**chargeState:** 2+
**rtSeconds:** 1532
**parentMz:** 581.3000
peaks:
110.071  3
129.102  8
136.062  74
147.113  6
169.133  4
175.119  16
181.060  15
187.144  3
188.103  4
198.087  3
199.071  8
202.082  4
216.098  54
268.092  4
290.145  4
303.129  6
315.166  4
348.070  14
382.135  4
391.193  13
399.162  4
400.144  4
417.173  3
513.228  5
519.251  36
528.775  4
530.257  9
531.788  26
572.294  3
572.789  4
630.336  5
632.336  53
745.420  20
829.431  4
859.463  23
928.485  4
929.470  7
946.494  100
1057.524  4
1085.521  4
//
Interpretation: SQSNLIQTDR, probability 99%
Modified residues: none
Theoretical neutral mass: 1160.5786 Da
Error: +5.9 ppm
Intensity explained: 69%
Backbone bonds with an ion: 8 of 9
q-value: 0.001
From protein: NADH-quinone oxidoreductase subunit E (nuoE, Q9I0J8)
Residues: 2-11
Taxon: Pseudomonas aeruginosa
Peak assignments: y1 at 175.119, a2 at 188.103, b2-H2O at 198.087, b2-NH3 at 199.071, int(SN) at 202.082, b2 at 216.098, y2 at 290.145, b3 at 303.129, int(SNL) at 315.166, y3 at 391.193, b4-H2O at 399.162, b4-NH3 at 400.144, b4 at 417.173, b5-NH3 at 513.228, y4 at 519.251, y9-H2O++ at 528.775, b5 at 530.257, precursor-H2O++ at 572.294, y5 at 632.336, y6 at 745.420, y7 at 859.463, y8-H2O at 928.485, y8-NH3 at 929.470, y8 at 946.494, y9-NH3 at 1057.524

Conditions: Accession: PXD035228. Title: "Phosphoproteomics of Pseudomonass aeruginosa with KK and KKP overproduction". The biological source of the sample is Pseudomonas aeruginosa PAO1. Sample conditions: strain: PAO1; genotype: overexpression of pfkA-pfkB-pfpC (KKP) from pHERD20T; treatment: L-arabinose induction; medium: LB with ampicillin. Digestion: trypsin. Data were collected with HCD fragmentation on Q Exactive HF.